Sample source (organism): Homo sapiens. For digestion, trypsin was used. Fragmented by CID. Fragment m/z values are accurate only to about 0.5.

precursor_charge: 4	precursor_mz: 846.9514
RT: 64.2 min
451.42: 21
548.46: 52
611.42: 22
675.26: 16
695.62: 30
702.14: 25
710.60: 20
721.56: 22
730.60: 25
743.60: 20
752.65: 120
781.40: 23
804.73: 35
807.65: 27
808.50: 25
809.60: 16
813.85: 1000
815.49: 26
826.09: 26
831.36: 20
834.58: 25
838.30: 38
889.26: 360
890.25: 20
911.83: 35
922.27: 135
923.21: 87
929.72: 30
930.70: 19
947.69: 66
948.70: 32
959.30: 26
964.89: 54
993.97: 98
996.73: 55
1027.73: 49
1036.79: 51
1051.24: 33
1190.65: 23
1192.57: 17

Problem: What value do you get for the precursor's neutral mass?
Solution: Subtract 1.00728 from the m/z and multiply the result by 4: 3383.776 Da.

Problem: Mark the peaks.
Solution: 451.42 is y1, 611.42 is y2, 813.85 is y16^3, 834.58 is b8, 889.26 is b14^2 or y18^3, 922.27 is y19^3, 947.69 is b9, 948.70 is b9+i, 993.97 is y21^3, 1190.65 is y7

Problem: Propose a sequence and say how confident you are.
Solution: YAATSQVLLPSK[TMTpro]DVMQGTDEHVVC[Carbamidomethyl]K[TMTpro] [near certain, 99%]

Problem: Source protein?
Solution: Immunoglobulin heavy constant mu (IGHM, P01871), residues 65 to 89.